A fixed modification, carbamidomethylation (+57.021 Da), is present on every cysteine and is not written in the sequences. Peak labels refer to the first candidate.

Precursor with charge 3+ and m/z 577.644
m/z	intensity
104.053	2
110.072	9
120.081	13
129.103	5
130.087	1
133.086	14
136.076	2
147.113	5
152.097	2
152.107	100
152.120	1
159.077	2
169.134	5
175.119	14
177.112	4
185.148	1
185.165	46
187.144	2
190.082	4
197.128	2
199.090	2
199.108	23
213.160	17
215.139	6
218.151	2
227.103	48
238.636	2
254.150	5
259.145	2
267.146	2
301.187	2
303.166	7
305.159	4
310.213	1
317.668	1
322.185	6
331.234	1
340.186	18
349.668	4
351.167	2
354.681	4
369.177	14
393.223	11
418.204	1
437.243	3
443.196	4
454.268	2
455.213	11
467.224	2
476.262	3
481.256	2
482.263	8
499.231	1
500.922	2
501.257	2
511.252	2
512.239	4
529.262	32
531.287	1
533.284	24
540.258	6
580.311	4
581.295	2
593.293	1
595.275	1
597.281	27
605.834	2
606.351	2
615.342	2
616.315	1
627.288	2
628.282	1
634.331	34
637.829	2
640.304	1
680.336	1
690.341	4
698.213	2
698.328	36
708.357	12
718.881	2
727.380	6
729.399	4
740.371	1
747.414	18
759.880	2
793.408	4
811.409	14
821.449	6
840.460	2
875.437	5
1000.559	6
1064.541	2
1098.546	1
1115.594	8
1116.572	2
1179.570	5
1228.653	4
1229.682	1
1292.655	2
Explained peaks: 175.119 y1; 322.185 y2; 393.223 y3; 540.258 y4; 597.281 y5; 698.328 y6; 349.668 y6++; 811.409 y7; 1064.541 y9; 1179.570 y10; 1292.655 y11; 759.880 y13++; 213.160 b2; 310.213 b3; 305.159 y2-NH3; 476.262 y4-CH4SO; 533.284 y5-CH4SO; 634.331 y6-CH4SO; 317.668 y6-CH4SO++; 747.414 y7-CH4SO; 793.408 y7-H2O; 1000.559 y9-CH4SO; 581.295 y10-H2O++; 637.829 y11-H2O++; 185.165 a2; 340.186 internal-LPE; 369.177 internal-N[Deamidated]GK[Crotonyl]; 455.213 internal-PELN[Deamidated]; 482.263 internal-LN[Deamidated]GK[Crotonyl]; 708.357 internal-PELN[Deamidated]GK[Crotonyl]; 104.053 imm(M); 120.081 imm(F)
Candidate: VLPELN[Deamidated]GK[Crotonyl]LTGM[Oxidation]AFR (confidence 90%)
Molecular formula: C78H127N19O23S; Explained intensity: 48%; Bonds covered: 12 of 14; Protein match: Glyceraldehyde-3-phosphate dehydrogenase A (gapA, P0A9B4); Residues: 218-232

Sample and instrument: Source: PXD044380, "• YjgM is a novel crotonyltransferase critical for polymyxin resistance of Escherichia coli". The sample was prepared from Escherichia coli. Proteolytic enzyme: trypsin. The peptide ions were fragmented by HCD; the mass spectrometer was Q Exactive.